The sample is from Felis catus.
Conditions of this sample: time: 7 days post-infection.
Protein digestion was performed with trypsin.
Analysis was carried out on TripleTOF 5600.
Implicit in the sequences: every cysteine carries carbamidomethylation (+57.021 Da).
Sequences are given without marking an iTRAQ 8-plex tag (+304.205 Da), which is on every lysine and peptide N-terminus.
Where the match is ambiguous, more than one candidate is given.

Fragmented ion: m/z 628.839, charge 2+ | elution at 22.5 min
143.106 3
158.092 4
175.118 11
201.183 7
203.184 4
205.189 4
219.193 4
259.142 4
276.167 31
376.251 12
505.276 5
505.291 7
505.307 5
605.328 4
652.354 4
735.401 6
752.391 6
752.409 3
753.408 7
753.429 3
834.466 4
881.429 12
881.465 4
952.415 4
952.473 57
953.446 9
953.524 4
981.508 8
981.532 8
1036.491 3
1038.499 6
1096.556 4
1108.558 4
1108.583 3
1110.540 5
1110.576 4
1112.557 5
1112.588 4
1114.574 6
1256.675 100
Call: AEFTVETR (99%)
Modified residues: only the fixed ones
Elemental formula: C48[13C]7H89N14[15N]O18
Theoretical neutral mass: 1255.6715 Da
Share of listed intensity explained: 58%
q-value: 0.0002
Taxon: Felis catus
Residues whose order the peaks leave open: V5-E6
Peak annotations: 158.092 (y(1)-NH3) | 175.118 (y(1)) | 259.142 (y(2)-NH3) | 276.167 (y(2)) | 376.251 (b(1)) | 505.291 (b(2)) | 605.328 (y(5)) | 652.354 (b(3)) | 735.401 (b(4)-H2O) | 752.391 (y(6)) | 753.408 (b(4)) | 834.466 (b(5)-H2O) | 881.429 (y(7)) | 953.524 (a(6)) | 981.508 (b(6)) | 1256.675 (prec)